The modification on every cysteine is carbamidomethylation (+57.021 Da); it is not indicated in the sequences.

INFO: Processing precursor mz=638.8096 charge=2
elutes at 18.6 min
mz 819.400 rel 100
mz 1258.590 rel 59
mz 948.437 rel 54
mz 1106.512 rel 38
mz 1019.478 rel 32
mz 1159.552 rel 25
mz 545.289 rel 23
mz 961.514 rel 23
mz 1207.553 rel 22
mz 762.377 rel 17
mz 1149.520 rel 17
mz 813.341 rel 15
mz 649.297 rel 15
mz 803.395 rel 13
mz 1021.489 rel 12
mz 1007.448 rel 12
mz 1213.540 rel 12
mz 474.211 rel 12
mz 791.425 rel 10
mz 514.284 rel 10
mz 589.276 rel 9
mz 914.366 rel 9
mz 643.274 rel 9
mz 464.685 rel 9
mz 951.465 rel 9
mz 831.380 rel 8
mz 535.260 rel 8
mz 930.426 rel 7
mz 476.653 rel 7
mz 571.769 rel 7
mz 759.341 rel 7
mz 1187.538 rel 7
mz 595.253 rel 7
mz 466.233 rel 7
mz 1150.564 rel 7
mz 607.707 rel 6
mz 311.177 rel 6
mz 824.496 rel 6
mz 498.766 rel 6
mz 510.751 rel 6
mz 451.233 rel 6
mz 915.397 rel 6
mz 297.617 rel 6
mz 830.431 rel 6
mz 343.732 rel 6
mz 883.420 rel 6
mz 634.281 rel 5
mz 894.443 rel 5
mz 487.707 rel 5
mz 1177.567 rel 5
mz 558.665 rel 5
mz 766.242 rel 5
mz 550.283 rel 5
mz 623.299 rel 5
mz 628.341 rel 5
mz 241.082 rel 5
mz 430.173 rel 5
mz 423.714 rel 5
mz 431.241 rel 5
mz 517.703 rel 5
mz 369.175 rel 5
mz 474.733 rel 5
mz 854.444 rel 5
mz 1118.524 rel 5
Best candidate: VASAEGINCVEK
Match probability: 99%
Calculated monoisotopic mass: 1275.6129 Da
Mass error: -6.5 ppm
Share of listed intensity explained: 41%
Bonds covered: 8 of 11
Precursor neutral mass: 1275.605 Da
Order not fixed by the main ion series: C9-K12
Peak labels:
mz 819.400 rel 100 ion y7
mz 1258.590 rel 59 ion ?
mz 948.437 rel 54 ion y8
mz 1106.512 rel 38 ion y10
mz 1019.478 rel 32 ion y9
mz 1159.552 rel 25 ion y11-H2O
mz 545.289 rel 23 ion ?
mz 961.514 rel 23 ion ?
mz 1207.553 rel 22 ion ?
mz 762.377 rel 17 ion y6
mz 1149.520 rel 17 ion ?
mz 813.341 rel 15 ion ?
mz 649.297 rel 15 ion y5
mz 803.395 rel 13 ion ?
mz 1021.489 rel 12 ion ?
mz 1007.448 rel 12 ion ?
mz 1213.540 rel 12 ion ?
mz 474.211 rel 12 ion ?
mz 791.425 rel 10 ion ?
mz 514.284 rel 10 ion ?
mz 589.276 rel 9 ion y11(2+)
mz 914.366 rel 9 ion ?
mz 643.274 rel 9 ion ?
mz 464.685 rel 9 ion ?
mz 951.465 rel 9 ion ?
mz 831.380 rel 8 ion ?
mz 535.260 rel 8 ion y4
mz 930.426 rel 7 ion y8-H2O
mz 476.653 rel 7 ion ?
mz 571.769 rel 7 ion ?
mz 759.341 rel 7 ion ?
mz 1187.538 rel 7 ion ?
mz 595.253 rel 7 ion ?
mz 466.233 rel 7 ion ?
mz 1150.564 rel 7 ion ?
mz 607.707 rel 6 ion ?
mz 311.177 rel 6 ion b4-H2O
mz 824.496 rel 6 ion ?
mz 498.766 rel 6 ion ?
mz 510.751 rel 6 ion ?
mz 451.233 rel 6 ion ?
mz 915.397 rel 6 ion ?
mz 297.617 rel 6 ion ?
mz 830.431 rel 6 ion ?
mz 343.732 rel 6 ion ?
mz 883.420 rel 6 ion ?
mz 634.281 rel 5 ion ?
mz 894.443 rel 5 ion ?
mz 487.707 rel 5 ion ?
mz 1177.567 rel 5 ion y11
mz 558.665 rel 5 ion ?
mz 766.242 rel 5 ion ?
mz 550.283 rel 5 ion ?
mz 623.299 rel 5 ion ?
mz 628.341 rel 5 ion b7
mz 241.082 rel 5 ion ?
mz 430.173 rel 5 ion ?
mz 423.714 rel 5 ion ?
mz 431.241 rel 5 ion ?
mz 517.703 rel 5 ion ?
mz 369.175 rel 5 ion ?
mz 474.733 rel 5 ion y8(2+)
mz 854.444 rel 5 ion ?
mz 1118.524 rel 5 ion ?

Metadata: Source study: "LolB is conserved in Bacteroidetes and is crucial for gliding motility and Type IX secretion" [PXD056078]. Species: Flavobacterium johnsoniae. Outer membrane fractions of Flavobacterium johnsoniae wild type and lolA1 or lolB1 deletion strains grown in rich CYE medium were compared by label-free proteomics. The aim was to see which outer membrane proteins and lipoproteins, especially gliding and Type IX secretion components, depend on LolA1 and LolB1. Proteins were proteolysed with trypsin. Note that the instrument was timsTOF Pro.